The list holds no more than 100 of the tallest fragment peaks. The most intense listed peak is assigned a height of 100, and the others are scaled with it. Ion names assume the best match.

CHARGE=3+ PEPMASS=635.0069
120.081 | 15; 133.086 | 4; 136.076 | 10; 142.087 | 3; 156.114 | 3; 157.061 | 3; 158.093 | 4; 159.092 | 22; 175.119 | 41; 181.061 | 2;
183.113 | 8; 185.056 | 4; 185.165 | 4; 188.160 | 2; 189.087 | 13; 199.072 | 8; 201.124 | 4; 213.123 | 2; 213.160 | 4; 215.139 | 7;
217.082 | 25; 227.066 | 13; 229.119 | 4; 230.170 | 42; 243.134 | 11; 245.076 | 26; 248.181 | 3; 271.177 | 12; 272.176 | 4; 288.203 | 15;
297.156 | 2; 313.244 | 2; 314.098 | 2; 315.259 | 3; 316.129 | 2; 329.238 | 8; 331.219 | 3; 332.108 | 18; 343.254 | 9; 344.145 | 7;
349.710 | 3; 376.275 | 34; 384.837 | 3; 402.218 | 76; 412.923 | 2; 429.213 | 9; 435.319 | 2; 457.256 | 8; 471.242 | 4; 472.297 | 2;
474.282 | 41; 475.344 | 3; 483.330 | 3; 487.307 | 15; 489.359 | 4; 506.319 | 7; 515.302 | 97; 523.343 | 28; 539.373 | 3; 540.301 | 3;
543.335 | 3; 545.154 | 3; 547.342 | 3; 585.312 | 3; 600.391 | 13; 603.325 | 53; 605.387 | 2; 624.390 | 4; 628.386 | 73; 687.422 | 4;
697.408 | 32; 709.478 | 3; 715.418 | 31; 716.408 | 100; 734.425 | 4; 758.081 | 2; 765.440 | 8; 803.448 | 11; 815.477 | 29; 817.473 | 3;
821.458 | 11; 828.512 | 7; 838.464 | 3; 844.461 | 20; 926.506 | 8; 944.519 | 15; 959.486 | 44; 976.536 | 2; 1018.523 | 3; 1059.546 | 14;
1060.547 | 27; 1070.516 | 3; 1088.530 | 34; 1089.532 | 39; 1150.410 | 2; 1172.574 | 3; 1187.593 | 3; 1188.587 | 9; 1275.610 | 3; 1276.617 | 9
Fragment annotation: {"y(1) +R": 175.119, "y(2) +L": 288.203, "y(3) +W": 474.282, "y(4) +E": 603.325, "y(5) +L": 716.408, "y(6) +V": 815.477, "y(7) +E": 944.519, "y(8) +D": 1059.546, "y(9) +E": 1188.587, "y(10) +S": 1275.610, "b(2) +[+229.1629]-GD": 402.218, "b(3) +L": 515.302, "b(4) +L": 628.386, "b(5) +S": 715.418, "b(6) +E": 844.461, "b(7) +D": 959.486, "b(8) +E": 1088.530, "b(9) +V": 1187.593, "y(1)-NH3": 158.093, "y(2)-NH3": 271.177, "y(3)-NH3": 457.256, "y(4)-H2O": 585.312, "y(7)-H2O": 926.506, "b(5)-H2O": 697.408, "b(8)-H2O": 1070.516, "a(3)": 487.307, "a(4)": 600.391, "a(5)": 687.422, "int(LS-H2O)": 183.113, "int(VL-CO)": 185.165, "int(SE-CO)": 189.087, "int(SE-H2O)": 199.072, "int(LS)": 201.124, "int(VL)": 213.160, "int(LE-CO)": 215.139, "int(SE)": 217.082, "int(ED-H2O)": 227.066, "int(DL)": 229.119, "int(LE)": 243.134, "int(ED)": 245.076, "int(SED-H2O)": 314.098, "int(EW)": 316.129, "int(SED)": 332.108, "int(DEV)": 344.145, "int(LEW)": 429.213, "int(EVLE)": 471.242, "immonium W": 159.092, "tag ion": 230.170, "b(8) isotope": 1089.532}
Likeliest peptide: [+229.1629]-GDLLSEDEVLEWLR
Assignment confidence: confident, 99%
Could also be: -
Mods: a TMT 6/10/11-plex tag on the N-terminus
Chemical formula: C82[13C]4H136N19[15N]O28
Precursor mass error: +2.7 ppm
Share of listed intensity explained: 78%
Backbone bonds with an ion: 12 of 13
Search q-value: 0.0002
Protein's organism: Drosophila melanogaster
Stretches of unproven order: G1-D2

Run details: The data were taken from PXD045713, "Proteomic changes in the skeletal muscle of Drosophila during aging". Source species: Drosophila melanogaster. Sample conditions: run type: fraction series; strain: w1118; material: thorax (skeletal muscle), male; mixed conditions: age 1 week and 8 weeks; fraction: 12. Protein digestion was performed with trypsin. Recorded with HCD fragmentation (instrument: Orbitrap Fusion).